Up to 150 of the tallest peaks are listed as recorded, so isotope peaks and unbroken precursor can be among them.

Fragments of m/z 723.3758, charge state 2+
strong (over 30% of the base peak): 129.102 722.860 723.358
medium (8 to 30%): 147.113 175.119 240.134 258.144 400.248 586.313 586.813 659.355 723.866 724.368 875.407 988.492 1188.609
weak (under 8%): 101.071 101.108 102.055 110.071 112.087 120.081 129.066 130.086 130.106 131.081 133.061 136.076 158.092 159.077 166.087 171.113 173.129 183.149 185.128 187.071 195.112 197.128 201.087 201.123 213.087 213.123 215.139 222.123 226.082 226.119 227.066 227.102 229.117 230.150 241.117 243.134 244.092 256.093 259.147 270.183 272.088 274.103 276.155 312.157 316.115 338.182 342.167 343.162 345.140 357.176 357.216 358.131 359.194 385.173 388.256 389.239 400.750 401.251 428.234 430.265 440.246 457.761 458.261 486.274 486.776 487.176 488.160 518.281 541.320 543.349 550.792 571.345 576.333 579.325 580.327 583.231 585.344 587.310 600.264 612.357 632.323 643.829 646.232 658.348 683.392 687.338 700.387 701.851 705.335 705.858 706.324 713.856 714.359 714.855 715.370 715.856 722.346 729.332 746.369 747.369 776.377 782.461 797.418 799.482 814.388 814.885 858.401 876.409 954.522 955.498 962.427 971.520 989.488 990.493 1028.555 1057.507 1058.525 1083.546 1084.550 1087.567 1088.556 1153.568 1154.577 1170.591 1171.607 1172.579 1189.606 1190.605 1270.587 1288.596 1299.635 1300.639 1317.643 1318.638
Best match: KETVLENNELEK (0.99)
Calculated mass: 1444.7409 Da; Error: -2.7 ppm; Backbone bonds with an ion: 11 of 11; Protein: E3 ubiquitin-protein ligase listerin (LTN1, O94822); Position in protein: 1014-1025; Protein's organism: Homo sapiens; Stretches of unproven order: none
Annotation:
129.102 y1-H2O+
988.492 y8+
240.134 b2-H2O+
258.144 b2+
1188.609 y10+
147.113 y1+
875.407 y7+
130.086 y1-NH3+
746.369 y6+
989.488 y8+ isotope
1189.606 y10+ isotope
276.155 y2+
102.055 imm. E
1087.567 y9+
389.239 y3+
1317.643 y11+
632.323 y5+
1318.638 y11+ isotope
1057.507 b9+
458.261 b4+
1299.635 b11+
876.409 y7+ isotope
1170.591 b10+
101.108 a1+
1300.639 b11+ isotope
359.194 b3+
430.265 a4+
518.281 y4+
700.387 b6+
259.147 b2+ isotope
571.345 b5+
357.176 int. LEN
1154.577 b10-NH3+ isotope
241.117 b2-NH3+
747.369 y6+ isotope
543.349 a5+
230.150 a2+
729.332 y6-NH3+
440.246 b4-H2O+
1153.568 b10-NH3+
487.176 int. ENNE
130.106 y1-H2O+ isotope
990.493 y8+ 2nd isotope
342.167 b3-NH3+
1190.605 y10+ 2nd isotope

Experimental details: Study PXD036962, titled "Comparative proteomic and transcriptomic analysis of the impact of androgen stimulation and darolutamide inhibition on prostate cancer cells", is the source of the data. The sample material stems from Homo sapiens. Recorded for this sample: strain: VCaP; material: prostate cancer cell line. The enzyme used for digestion was trypsin. For these measurements the instrument was Q Exactive Plus and fragmentation was done by HCD.